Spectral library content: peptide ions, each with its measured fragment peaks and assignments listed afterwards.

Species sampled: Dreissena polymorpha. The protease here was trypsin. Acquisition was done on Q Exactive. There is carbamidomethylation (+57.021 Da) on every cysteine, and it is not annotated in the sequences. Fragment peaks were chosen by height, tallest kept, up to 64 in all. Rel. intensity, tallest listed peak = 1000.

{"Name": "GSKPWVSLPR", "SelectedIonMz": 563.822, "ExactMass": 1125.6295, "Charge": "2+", "moz": [84.045, 84.081, 86.097, 101.071, 110.072, 120.081, 125.071, 129.102, 130.087, 136.076, 147.112, 159.091, 172.071, 173.091, 173.128, 175.119, 185.165, 198.123, 201.124, 208.108, 213.290, 216.134, 226.118, 235.142, 237.134, 244.091, 255.145, 265.117, 272.172, 284.139, 287.098, 293.112, 303.214, 352.198, 381.177, 383.207, 385.255, 427.747, 472.287, 489.282, 491.793, 499.301, 519.253, 560.314, 571.357, 583.320, 618.321, 647.346, 712.286, 742.377, 746.414, 757.435, 824.461, 825.372, 826.368, 837.470, 845.491, 846.479, 854.488], "h": [49, 224, 293, 43, 98, 52, 37, 1000, 13, 115, 47, 33, 31, 12, 27, 71, 14, 24, 30, 14, 46, 68, 11, 11, 14, 12, 149, 26, 54, 108, 43, 11, 45, 12, 14, 42, 27, 75, 123, 11, 29, 12, 37, 32, 189, 12, 40, 124, 56, 11, 93, 160, 12, 12, 14, 20, 51, 21, 769], "ann": ["", "immonium K-NH3", "immonium L/I", "", "", "", "", "", "", "", "", "immonium W", "", "", "int(SL-CO)", "y1", "", "int(SK-H2O)", "int(SL)", "", "", "int(SK)", "", "", "", "", "b3-H2O", "", "y2", "int(PW)", "", "", "", "b4-H2O", "", "int(PWV)", "y3", "y7 2+", "y4", "", "y8 2+", "", "", "", "y5", "int(PWVSL)", "", "", "", "", "", "y6", "", "", "", "", "", "", "y7"]}
Probability correct: 99%

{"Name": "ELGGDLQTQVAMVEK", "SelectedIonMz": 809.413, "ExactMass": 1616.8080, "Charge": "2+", "moz": [120.081, 127.087, 129.066, 129.102, 130.087, 136.075, 147.113, 159.092, 169.098, 175.119, 197.128, 201.124, 213.088, 215.139, 225.123, 229.119, 230.077, 230.115, 240.135, 242.151, 243.134, 254.150, 258.145, 260.107, 270.109, 276.156, 282.147, 315.168, 326.172, 339.167, 343.161, 375.223, 408.189, 426.199, 454.194, 506.263, 511.253, 525.304, 545.341, 573.308, 577.299, 585.292, 589.303, 630.324, 644.347, 660.367, 676.370, 761.416, 787.437, 788.429, 791.435, 800.430, 804.438, 869.500, 874.498, 905.478, 987.584, 1015.531, 1016.516, 1033.535, 1102.618, 1146.623, 1375.693, 1376.676], "h": [169, 178, 57, 383, 146, 172, 293, 136, 54, 206, 405, 116, 98, 1000, 325, 99, 713, 113, 169, 59, 176, 99, 265, 101, 58, 309, 105, 88, 60, 127, 181, 360, 117, 92, 685, 327, 140, 119, 387, 460, 536, 61, 308, 104, 138, 60, 269, 287, 257, 126, 58, 116, 253, 179, 245, 754, 203, 61, 238, 432, 276, 168, 313, 174], "ann": ["", "", "", "y1-H2O", "y1-NH3", "", "y1", "", "", "", "", "int(DL-CO)", "", "a2", "b2-H2O", "int(DL)", "int(GGD)", "int(QT)", "", "int(LQ)", "b2", "", "y2-H2O", "", "", "y2", "b3-H2O", "", "", "b4-H2O", "int(LGGD)", "y3", "", "", "b5-H2O", "y4", "", "", "", "", "y5", "b6", "", "", "", "", "y6", "", "", "", "", "", "y7", "", "", "y8", "", "y9-H2O", "y9-NH3", "y9", "", "y10", "y13", ""]}
Probability correct: 99%

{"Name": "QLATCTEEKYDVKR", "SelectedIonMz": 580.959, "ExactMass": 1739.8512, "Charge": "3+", "moz": [129.066, 129.102, 130.086, 131.082, 133.043, 136.076, 141.066, 145.097, 147.113, 157.133, 159.077, 169.134, 173.092, 175.119, 196.144, 197.129, 214.086, 214.155, 224.140, 225.099, 225.122, 230.114, 240.134, 242.150, 249.158, 257.160, 258.144, 262.084, 272.161, 274.644, 275.170, 303.213, 313.149, 340.125, 396.228, 402.282, 477.232, 517.312, 524.775, 560.306, 574.955, 584.307, 596.279, 597.295, 614.290, 631.340, 655.818, 664.320, 680.372, 702.376, 714.847, 727.369, 741.355, 750.361, 751.346, 786.342, 808.467, 887.412, 890.437, 915.381, 937.509, 1003.509, 1066.554, 1167.599], "h": [147, 1000, 174, 230, 143, 324, 77, 173, 244, 59, 207, 77, 156, 640, 452, 598, 193, 427, 269, 71, 58, 65, 259, 120, 65, 115, 291, 200, 279, 68, 131, 143, 62, 66, 61, 544, 220, 422, 124, 285, 319, 264, 62, 58, 243, 170, 57, 368, 762, 262, 305, 239, 143, 391, 62, 77, 344, 137, 341, 126, 401, 130, 252, 243], "ann": ["", "", "", "", "immonium C(cam)", "immonium Y", "", "int(AT-CO)", "", "", "", "", "int(AT)", "y1", "", "", "", "a2", "b2-H2O", "", "b2-NH3", "", "int(EK-H2O)", "b2", "", "", "int(EK)", "int(TC)", "", "", "", "y2", "", "", "b4-H2O", "y3", "", "y4", "y8-H2O 2+", "", "precursor-H2O 3+", "y9 2+", "", "", "", "", "", "y10 2+", "y5", "", "y11 2+", "", "y12-H2O 2+", "y12 2+", "", "b7-H2O", "y6", "", "", "b8-H2O", "y7", "", "y8", "y9"]}
Probability correct: 99%